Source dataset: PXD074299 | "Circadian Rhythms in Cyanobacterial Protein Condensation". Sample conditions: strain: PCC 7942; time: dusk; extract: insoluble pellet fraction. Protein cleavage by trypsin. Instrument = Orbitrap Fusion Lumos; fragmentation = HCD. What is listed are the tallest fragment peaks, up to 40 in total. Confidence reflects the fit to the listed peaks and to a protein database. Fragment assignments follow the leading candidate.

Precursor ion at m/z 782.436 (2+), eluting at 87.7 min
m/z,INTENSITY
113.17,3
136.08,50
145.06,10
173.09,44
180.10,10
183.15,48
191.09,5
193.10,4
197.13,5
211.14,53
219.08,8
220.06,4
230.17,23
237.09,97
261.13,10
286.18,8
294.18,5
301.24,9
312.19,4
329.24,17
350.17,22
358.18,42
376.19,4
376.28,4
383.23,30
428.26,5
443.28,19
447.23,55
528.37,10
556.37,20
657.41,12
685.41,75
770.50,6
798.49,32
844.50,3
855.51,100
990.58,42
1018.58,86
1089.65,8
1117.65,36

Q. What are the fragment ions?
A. 136.08 [Y immonium] | 173.09 [y2-CH4SO] | 183.15 [int(PL-CO)] | 197.13 [int(VP)] | 211.14 [int(PL)] | 219.08 [y2-H2O] | 230.17 [whole tag] | 237.09 [y2] | 261.13 [int(LM(+15.99))] | 286.18 [y3-CH4SO] | 301.24 [a1] | 329.24 [b1] | 350.17 [y3] | 358.18 [int(PLM(+15.99))] | 383.23 [y4-CH4SO] | 443.28 [b2] | 447.23 [y4] | 528.37 [a3] | 556.37 [b3] | 657.41 [a4] | 685.41 [b4] | 770.50 [a5] | 798.49 [b5] | 855.51 [b6] | 990.58 [a7] | 1018.58 [b7] | 1089.65 [a8] | 1117.65 [b8]

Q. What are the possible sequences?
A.
1) (+229.16)-VNLEIGYVPLM(+15.99)A (0.99)